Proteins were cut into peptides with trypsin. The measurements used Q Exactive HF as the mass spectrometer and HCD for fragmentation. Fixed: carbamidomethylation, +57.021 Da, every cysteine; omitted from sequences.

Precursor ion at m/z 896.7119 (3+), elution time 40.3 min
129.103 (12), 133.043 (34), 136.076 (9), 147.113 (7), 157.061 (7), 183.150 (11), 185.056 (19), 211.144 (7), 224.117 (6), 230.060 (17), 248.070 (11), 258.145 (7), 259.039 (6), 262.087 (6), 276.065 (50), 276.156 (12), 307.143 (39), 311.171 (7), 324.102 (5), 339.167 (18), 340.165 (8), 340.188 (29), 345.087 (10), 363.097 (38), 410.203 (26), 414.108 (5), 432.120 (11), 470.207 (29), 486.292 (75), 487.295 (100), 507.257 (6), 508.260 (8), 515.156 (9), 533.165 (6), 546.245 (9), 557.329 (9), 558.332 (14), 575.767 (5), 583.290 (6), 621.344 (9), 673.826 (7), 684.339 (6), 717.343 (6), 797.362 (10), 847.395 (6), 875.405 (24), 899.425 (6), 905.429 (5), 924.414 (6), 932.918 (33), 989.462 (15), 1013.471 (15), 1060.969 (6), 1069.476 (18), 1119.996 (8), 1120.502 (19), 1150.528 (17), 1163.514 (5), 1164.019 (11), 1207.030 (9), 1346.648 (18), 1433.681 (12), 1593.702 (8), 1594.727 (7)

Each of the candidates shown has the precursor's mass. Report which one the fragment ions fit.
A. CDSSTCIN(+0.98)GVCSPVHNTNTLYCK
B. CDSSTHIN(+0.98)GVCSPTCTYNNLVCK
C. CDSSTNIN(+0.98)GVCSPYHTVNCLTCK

A
The b and y ion matches total 24 for A, 8 for B and 8 for C.

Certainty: almost certain, 99%
Peak annotations: 129.103 -> y1-18, 133.043 -> a1, 136.076 -> immonium Y, 147.113 -> y1, 248.070 -> a2, 262.087 -> internal TC, 276.065 -> b2, 307.143 -> y2, 324.102 -> internal YC, 345.087 -> b3-18, 363.097 -> b3, 432.120 -> b4-18, 470.207 -> y3, 533.165 -> b5-18, 575.767 -> y9^2, 583.290 -> y4, 673.826 -> y11^2, 684.339 -> y5, 717.343 -> y12^2, 797.362 -> y13^2, 875.405 -> y15^2, 899.425 -> y7, 924.414 -> y16-17^2, 932.918 -> y16^2, 989.462 -> y17^2, 1013.471 -> y8, 1060.969 -> y18-17^2, 1069.476 -> y18^2, 1119.996 -> y19^2, 1120.502 -> y19^2 M+1, 1150.528 -> y9, 1163.514 -> y20^2, 1164.019 -> y20^2 M+1, 1207.030 -> y21^2, 1346.648 -> y11, 1433.681 -> y12, 1593.702 -> y13